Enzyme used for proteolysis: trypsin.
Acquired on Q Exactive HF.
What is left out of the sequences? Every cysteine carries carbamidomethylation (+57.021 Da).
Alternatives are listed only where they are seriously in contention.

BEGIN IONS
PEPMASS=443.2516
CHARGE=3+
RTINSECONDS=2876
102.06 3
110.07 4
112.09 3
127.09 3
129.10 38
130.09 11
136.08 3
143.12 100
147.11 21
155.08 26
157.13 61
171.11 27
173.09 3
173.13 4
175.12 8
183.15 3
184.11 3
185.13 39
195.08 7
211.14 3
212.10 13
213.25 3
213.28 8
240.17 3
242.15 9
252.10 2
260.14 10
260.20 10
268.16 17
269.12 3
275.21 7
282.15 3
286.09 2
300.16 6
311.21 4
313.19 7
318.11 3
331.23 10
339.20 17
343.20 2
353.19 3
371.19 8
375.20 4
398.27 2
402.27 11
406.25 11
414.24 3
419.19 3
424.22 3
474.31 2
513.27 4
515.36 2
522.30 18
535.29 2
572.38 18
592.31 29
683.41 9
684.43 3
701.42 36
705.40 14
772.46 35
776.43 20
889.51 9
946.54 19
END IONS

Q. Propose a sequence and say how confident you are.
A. {"GLNPGLAIGEMKK": "very high"}

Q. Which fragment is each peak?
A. 102.06 -> E immonium, 129.10 -> y1-H2O, 130.09 -> y1-NH3, 143.12 -> a2, 147.11 -> y1, 171.11 -> b2, 242.15 -> internal GLA, 268.16 -> internal PGL, 269.12 -> internal NPG, 275.21 -> y2, 282.15 -> internal IGE-H2O, 300.16 -> internal IGE, 318.11 -> internal GEM, 339.20 -> internal PGLA, 371.19 -> internal AIGE, 406.25 -> y3, 522.30 -> y10++, 535.29 -> y4, 592.31 -> y5, 705.40 -> y6, 776.43 -> y7, 889.51 -> y8, 946.54 -> y9

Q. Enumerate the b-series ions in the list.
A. b2.

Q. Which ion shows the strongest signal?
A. The peak at m/z 143.12 is a2: the first 2 residues (GL), charge 1+, minus CO.

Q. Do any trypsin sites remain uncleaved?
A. 1: after K12.

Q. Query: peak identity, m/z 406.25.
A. That peak, m/z 406.25, is y3: the last 3 residues (MKK), charge 1+.